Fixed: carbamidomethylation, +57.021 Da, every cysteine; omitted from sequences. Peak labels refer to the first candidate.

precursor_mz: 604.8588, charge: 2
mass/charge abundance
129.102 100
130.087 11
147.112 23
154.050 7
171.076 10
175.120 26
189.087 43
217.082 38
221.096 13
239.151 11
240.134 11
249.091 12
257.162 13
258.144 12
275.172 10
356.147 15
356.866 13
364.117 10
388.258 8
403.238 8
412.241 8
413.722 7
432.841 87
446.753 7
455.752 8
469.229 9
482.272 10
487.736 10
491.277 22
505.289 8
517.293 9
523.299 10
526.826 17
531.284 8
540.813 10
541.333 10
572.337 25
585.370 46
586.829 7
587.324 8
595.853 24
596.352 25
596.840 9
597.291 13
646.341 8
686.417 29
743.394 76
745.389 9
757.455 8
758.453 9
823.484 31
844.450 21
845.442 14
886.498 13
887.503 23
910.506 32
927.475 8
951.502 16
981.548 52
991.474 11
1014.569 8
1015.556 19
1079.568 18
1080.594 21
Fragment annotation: y1 +R (175.120), y5 (585.370), y6 +T (686.417), y7 +H (823.484), y7²⁺ (412.241), y8 +S (910.506), y8²⁺ (455.752), y9 +A (981.548), y9²⁺ (491.277), y10²⁺ +V (540.813), b5 (523.299), y7-H2O²⁺ (403.238), y8-H2O²⁺ (446.753), y9-H2O²⁺ (482.272), b5-H2O (505.289), p-H2O²⁺ (595.853), p-NH3²⁺ (596.352), VAS-H2O internal (240.134), VAS internal (258.144)
Best candidate: KVASHTPSLLR
Confidence: firm, 99%
Modifications: none
Formula: C53H93N17O15
Calculated mass: 1207.7037 Da
Error: -0.5 ppm
Share of listed intensity explained: 31%
Bonds covered: 7 of 10
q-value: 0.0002
Species: Homo sapiens
Apparently also in the isolation window: SEM[Oxidation]TPEELQK, charge 2, m/z 604.28; its peaks: y1 (147.112), b2 (217.082), y2 (275.172), b3 (364.117), y3 (388.258), y5 (646.341), y6 (743.394), y8 (991.474)

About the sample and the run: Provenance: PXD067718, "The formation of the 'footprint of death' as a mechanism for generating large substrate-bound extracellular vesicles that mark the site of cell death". Material from Homo sapiens was analysed. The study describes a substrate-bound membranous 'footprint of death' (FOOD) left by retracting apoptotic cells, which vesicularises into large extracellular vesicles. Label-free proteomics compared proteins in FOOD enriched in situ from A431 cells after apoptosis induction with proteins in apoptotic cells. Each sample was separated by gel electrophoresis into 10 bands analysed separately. Sample conditions: strain: A431; treatment: BH3-mimetic cocktail (ABT-737 plus S63845); dose: 2.5 µM ABT-737, 0.5 µM S63845. Proteins were digested with trypsin. Measured on Orbitrap Eclipse (HCD).